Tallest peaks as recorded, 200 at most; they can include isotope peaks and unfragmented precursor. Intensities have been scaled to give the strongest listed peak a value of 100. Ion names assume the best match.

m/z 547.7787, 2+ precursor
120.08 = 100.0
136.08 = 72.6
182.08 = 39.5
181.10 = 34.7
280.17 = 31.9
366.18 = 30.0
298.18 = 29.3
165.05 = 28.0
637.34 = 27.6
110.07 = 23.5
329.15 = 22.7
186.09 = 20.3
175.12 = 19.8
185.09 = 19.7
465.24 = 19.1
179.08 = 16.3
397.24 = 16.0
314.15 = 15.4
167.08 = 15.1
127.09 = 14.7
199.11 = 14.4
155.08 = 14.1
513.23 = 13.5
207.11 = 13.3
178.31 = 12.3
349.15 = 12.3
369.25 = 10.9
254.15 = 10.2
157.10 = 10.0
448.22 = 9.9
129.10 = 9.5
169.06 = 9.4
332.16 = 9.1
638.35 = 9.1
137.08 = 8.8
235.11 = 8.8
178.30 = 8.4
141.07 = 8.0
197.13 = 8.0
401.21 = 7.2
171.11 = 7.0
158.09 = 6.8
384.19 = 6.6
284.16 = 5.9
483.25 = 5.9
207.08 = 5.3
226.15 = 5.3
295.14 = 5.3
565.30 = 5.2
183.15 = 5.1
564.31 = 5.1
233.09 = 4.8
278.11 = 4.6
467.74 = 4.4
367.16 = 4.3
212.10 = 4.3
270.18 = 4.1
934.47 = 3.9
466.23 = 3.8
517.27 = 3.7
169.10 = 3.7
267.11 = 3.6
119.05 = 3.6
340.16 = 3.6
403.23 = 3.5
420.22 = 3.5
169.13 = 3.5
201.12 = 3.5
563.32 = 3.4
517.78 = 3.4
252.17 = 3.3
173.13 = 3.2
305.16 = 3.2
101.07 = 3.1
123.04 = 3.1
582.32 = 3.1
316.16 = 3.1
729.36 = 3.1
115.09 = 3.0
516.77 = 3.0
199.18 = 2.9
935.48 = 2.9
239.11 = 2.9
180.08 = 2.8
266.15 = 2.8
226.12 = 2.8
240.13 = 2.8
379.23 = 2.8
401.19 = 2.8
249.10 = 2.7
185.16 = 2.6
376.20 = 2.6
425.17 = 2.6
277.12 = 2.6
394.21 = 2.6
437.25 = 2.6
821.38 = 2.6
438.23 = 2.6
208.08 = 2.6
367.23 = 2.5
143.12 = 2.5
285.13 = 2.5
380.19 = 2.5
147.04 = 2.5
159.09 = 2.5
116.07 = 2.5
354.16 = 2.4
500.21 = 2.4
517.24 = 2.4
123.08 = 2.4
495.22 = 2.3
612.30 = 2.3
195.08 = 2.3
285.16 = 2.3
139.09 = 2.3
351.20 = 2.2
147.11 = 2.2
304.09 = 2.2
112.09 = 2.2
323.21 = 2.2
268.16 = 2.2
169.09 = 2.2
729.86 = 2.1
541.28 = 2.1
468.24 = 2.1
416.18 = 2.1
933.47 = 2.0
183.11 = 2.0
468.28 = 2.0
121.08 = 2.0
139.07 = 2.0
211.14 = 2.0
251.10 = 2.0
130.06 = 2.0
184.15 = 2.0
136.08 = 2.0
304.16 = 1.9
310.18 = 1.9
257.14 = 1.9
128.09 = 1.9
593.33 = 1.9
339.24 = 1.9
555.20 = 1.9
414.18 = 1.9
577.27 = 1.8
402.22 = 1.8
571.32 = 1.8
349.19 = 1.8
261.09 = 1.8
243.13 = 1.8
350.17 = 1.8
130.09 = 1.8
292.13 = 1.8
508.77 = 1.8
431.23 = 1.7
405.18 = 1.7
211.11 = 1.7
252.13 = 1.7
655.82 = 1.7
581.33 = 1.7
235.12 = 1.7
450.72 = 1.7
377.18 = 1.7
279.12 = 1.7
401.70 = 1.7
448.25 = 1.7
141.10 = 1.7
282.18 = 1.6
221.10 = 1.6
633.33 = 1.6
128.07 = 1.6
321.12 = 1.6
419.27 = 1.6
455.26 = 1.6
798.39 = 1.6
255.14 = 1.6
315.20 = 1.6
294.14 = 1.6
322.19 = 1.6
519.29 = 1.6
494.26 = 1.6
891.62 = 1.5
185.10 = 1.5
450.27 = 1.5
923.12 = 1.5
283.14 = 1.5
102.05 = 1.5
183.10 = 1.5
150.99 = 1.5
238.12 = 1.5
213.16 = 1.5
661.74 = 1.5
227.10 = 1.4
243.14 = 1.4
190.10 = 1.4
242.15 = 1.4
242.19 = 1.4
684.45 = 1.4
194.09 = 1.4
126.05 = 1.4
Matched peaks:
m/z 120.08: Imm-F
m/z 121.08: Imm-F isotope
m/z 136.08: Imm-Y
m/z 137.08: Imm-Y isotope
m/z 158.09: a2
m/z 169.06: b2-NH3
m/z 182.08: y1
m/z 186.09: b2
m/z 255.14: a3
m/z 266.15: internal VPS-H2O
m/z 280.17: internal PTV-H2O
m/z 283.14: b3
m/z 284.16: internal VPS
m/z 298.18: internal PTV
m/z 314.15: internal PSF-H2O
m/z 329.15: y2
m/z 332.16: internal PSF
m/z 366.18: b4-H2O
m/z 367.16: b4-NH3
m/z 384.19: b4
m/z 397.24: internal PTVV
m/z 416.18: y3
m/z 431.23: internal VPSF
m/z 455.26: a5
m/z 465.24: b5-H2O
m/z 466.23: b5-NH3
m/z 483.25: b5
m/z 495.22: y4-H2O
m/z 513.23: y4
m/z 564.31: b6-H2O
m/z 565.30: b6-NH3
m/z 581.33: internal PTVVPS
m/z 582.32: b6
m/z 612.30: y5
Possible identities: {"ANPTVVPSFY": 0.99}
Elemental formula: C52H75N11O15 | Monoisotopic mass: 1093.5444 Da | Matched intensity: 42% | Cleavages seen: 8 of 9 | Source protein: Uncharacterized protein (O3P69_000572, A0AAW0UR79) | Residues: 68-77 | Precursor neutral mass: 1093.543 Da | Cleavage: one end was not made by the enzyme | Order not shown by the fragments: A1-N2

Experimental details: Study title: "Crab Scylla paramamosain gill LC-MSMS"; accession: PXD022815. Sample source (organism): Scylla paramamosain. Digestion: trypsin. For these measurements the instrument was Orbitrap Fusion Lumos and fragmentation was done by HCD.